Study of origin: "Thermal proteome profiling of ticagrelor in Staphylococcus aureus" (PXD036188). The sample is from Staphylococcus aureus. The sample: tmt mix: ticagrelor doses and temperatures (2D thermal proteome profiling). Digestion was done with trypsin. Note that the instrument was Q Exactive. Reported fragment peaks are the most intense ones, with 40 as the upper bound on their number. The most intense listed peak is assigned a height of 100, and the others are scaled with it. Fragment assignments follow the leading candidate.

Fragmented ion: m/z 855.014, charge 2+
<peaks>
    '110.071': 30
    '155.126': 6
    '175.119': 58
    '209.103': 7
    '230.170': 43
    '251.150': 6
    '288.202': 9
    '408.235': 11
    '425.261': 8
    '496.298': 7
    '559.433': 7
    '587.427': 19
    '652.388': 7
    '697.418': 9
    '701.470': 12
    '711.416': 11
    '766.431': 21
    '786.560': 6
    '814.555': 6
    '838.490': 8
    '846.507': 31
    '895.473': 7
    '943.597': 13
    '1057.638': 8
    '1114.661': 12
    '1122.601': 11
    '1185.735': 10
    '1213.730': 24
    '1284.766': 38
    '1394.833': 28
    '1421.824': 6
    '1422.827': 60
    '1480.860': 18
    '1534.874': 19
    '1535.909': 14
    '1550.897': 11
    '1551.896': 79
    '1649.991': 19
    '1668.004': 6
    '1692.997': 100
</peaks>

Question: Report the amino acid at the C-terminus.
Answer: Arginine, symbol R.

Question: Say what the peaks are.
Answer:
110.071 → immonium H
175.119 → y1
209.103 → AH internal
230.170 → intact tag
251.150 → HI internal
288.202 → y2
408.235 → y3-NH3
425.261 → y3
496.298 → y4
559.433 → a1
587.427 → b1
652.388 → y6
701.470 → b2
711.416 → b9 2+
766.431 → y7
786.560 → a3
814.555 → b3
846.507 → precursor-NH3 2+
895.473 → y8
943.597 → b4
1057.638 → b5
1114.661 → b6
1122.601 → y10
1185.735 → a7
1213.730 → b7
1284.766 → b8
1421.824 → b9

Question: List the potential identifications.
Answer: [+229.1629]-K[+229.1629]NIENGVAHIR, almost certain